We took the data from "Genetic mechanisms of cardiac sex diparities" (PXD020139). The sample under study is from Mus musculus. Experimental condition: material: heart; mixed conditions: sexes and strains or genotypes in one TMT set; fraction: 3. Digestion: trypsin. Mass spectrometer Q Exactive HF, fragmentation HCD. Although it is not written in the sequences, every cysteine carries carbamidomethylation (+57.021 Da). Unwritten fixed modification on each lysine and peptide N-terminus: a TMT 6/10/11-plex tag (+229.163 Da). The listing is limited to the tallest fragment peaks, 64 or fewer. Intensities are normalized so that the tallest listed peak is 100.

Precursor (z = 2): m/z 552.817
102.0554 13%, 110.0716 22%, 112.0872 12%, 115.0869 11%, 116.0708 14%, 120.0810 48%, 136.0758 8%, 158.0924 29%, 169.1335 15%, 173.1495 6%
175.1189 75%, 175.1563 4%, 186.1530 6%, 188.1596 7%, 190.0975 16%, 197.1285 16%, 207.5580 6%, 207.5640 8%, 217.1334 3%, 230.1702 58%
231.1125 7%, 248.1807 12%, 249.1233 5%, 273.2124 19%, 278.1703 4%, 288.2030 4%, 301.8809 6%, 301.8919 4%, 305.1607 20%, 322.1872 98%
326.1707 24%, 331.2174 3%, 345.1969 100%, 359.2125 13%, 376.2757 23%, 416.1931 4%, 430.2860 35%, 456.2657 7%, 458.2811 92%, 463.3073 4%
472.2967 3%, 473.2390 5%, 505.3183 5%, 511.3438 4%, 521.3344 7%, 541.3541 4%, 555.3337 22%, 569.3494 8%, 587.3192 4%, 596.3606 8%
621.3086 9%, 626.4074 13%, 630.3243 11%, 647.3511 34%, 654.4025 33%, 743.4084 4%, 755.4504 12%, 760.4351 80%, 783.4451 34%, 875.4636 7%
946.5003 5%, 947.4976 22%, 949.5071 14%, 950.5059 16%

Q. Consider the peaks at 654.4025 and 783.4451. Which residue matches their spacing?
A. A difference of 129.0426 is observed; it matches glutamate (E), residue mass 129.0426.

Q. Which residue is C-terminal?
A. R (arginine).

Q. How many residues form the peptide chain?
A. Length: 7 residues.

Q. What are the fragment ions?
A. 102.0554 = imm. E | 112.0872 = imm. R-NH3 | 120.0810 = imm. F | 158.0924 = y(1)-NH3 | 169.1335 = internal-PV-CO | 175.1189 = y(1) | 197.1285 = internal-PV | 230.1702 = tag ion | 305.1607 = y(2)-NH3 | 322.1872 = y(2) | 326.1707 = internal-PVE | 345.1969 = b(1) | 430.2860 = a(2) | 458.2811 = b(2) | 473.2390 = internal-PVEF | 555.3337 = b(3) | 626.4074 = a(4) | 630.3243 = y(5)-NH3 | 647.3511 = y(5) | 654.4025 = b(4) | 743.4084 = y(6)-NH3 | 755.4504 = a(5) | 760.4351 = y(6) | 783.4451 = b(5)

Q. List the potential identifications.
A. {"DIPVEFR": "99%"}